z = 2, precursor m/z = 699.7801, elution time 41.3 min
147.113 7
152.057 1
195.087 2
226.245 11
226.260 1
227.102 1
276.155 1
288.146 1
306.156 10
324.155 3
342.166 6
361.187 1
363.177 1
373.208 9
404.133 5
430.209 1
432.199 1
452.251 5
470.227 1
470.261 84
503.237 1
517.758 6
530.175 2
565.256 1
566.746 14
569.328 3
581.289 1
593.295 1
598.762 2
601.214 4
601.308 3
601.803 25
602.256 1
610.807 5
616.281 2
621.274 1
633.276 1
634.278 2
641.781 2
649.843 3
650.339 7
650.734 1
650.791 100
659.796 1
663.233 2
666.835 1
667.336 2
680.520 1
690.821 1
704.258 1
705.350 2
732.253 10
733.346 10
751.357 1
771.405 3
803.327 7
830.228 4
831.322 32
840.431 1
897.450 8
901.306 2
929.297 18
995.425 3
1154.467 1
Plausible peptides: {"S(+79.97)VHGS(+79.97)AMVPPEK": "99%"}
Formula: C53H89N15O23P2S
Monoisotopic mass: 1397.5452 Da
Error: +0.3 ppm
Intensity explained: 75%
From protein: Monosaccharide-sensing protein 1 (MSSP1, Q96290)
Position in protein: 480-491
Measured neutral mass: 1397.546 Da
Order not shown by the fragments: G4-S5, A6-M7
What each peak is: y1 147.113, y2 276.155, y3 373.208, y4 470.261, y5 569.328, y7 771.405, y9 995.425, y10^2 566.746, y11^2 616.281, b3 404.133, b7 830.228, b8 929.297, y4-18 452.251, y8-98 840.431, y9-98 897.450, y10-98^2 517.758, b3-98 306.156, b4-98 363.177, b5-98 530.175, b6-98 601.214, b7-98 732.253, b8-98 831.322, b11-98 1154.467, a8 901.306, parent-98^2 650.791, int HG 195.087, int PE 227.102, int PPE 324.155

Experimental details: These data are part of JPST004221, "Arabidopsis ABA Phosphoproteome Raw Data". Biological source: Arabidopsis thaliana. Conditions of this sample: strain: Col-0; genotype: wild type; material: root; treatment: abscisic acid (ABA); dose: 50 µM; time: 0 min; extract: phosphopeptide enrichment (HAMMOC). Peptides were generated by digestion with trypsin. Instrument = Q Exactive; fragmentation = HCD.